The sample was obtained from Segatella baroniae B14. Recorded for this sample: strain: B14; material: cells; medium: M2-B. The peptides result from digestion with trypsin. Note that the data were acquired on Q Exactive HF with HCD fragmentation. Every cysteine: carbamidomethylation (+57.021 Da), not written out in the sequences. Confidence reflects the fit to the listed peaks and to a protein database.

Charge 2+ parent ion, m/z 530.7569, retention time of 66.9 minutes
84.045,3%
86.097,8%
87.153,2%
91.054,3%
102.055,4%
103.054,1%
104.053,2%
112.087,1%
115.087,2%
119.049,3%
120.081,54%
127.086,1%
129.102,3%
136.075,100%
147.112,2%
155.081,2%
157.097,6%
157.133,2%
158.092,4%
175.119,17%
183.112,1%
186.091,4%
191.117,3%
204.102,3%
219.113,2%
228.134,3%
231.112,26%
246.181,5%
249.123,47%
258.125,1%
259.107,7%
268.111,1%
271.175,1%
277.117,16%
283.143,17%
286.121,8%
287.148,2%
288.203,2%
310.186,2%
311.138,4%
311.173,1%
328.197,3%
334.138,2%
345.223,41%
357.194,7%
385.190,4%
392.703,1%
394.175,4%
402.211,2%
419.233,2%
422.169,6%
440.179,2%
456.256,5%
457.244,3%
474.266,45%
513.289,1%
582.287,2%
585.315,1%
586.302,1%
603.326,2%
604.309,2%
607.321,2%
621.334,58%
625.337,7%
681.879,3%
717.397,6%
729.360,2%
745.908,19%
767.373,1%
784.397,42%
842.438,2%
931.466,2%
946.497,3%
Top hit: EFYFEGLR
Chance of being right: 99%
Alternatives: none found
Molecular formula: C51H69N11O14
Bond coverage: 7 of 7
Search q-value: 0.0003
Protein match: Outer membrane protein (PBR_0331, D8DXY2)
Location: 476-483
Organism: Segatella baroniae
Order not fixed by the main ion series: none
Fragment annotation: 84.045: E-H2O immonium, 86.097: L/I immonium, 102.055: a1, 112.087: R-NH3 immonium, 120.081: F immonium, 136.075: Y immonium, 158.092: y1-NH3, 175.119: y1, 249.123: a2, 259.107: b2-H2O, 271.175: y2-NH3, 277.117: b2, 283.143: internal FY-CO, 288.203: y2, 311.138: internal FY, 311.173: y5^2, 328.197: y3-NH3, 334.138: internal FEG, 345.223: y3, 392.703: y6^2, 422.169: b3-H2O, 440.179: b3, 456.256: y4-H2O, 457.244: y4-NH3, 474.266: y4, 603.326: y5-H2O, 604.309: y5-NH3, 621.334: y5, 767.373: y6-NH3, 784.397: y6, 931.466: y7